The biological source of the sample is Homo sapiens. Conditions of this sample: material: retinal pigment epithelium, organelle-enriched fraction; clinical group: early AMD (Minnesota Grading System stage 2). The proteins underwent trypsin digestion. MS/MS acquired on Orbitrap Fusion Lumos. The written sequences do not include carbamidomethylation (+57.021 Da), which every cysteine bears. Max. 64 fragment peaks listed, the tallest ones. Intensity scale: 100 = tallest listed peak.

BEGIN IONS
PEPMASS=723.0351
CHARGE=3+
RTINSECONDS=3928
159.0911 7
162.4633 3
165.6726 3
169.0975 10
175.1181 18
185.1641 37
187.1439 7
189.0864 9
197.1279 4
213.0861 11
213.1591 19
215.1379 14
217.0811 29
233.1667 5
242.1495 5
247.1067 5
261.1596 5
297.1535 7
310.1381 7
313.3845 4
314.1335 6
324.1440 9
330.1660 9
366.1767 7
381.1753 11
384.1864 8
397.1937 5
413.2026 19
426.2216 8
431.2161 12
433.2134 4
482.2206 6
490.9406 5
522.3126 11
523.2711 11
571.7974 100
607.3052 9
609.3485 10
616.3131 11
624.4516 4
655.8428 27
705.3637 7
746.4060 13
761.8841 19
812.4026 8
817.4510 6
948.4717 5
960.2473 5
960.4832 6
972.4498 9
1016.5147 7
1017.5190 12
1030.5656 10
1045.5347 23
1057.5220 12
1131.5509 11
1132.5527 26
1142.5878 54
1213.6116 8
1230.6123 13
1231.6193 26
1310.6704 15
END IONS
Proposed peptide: SELTLTPDPAPPMAHSPLHR
Estimated confidence: 99%
Mods: none; Error: -2.6 ppm; Backbone bonds with an ion: 15 of 19; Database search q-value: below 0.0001; Protein match: Sphingosine kinase 2 (SPHK2, Q9NRA0); Location: 399-418; Stretches of unproven order: S1-E2, P7-D8, P17-H19
Ion assignments: int. PA = 169.0975 | y1 = 175.1181 | int. LT-CO = 187.1439 | a2 = 189.0864 | int. LT-H2O = 197.1279 | int. PD = 213.0861 | int. LT = 215.1379 | b2 = 217.0811 | int. PDP = 310.1381 | int. TPD = 314.1335 | b3 = 330.1660 | int. PDPA = 381.1753 | b4-H2O = 413.2026 | b4 = 431.2161 | y4 = 522.3126 | y9++ = 523.2711 | y10++ = 571.7974 | y11++ = 607.3052 | y5 = 609.3485 | y12++ = 655.8428 | y6 = 746.4060 | y14++ = 761.8841 | y15++ = 812.4026 | y7 = 817.4510 | y8 = 948.4717 | y9 = 1045.5347 | y10 = 1142.5878 | y11 = 1213.6116 | y12 = 1310.6704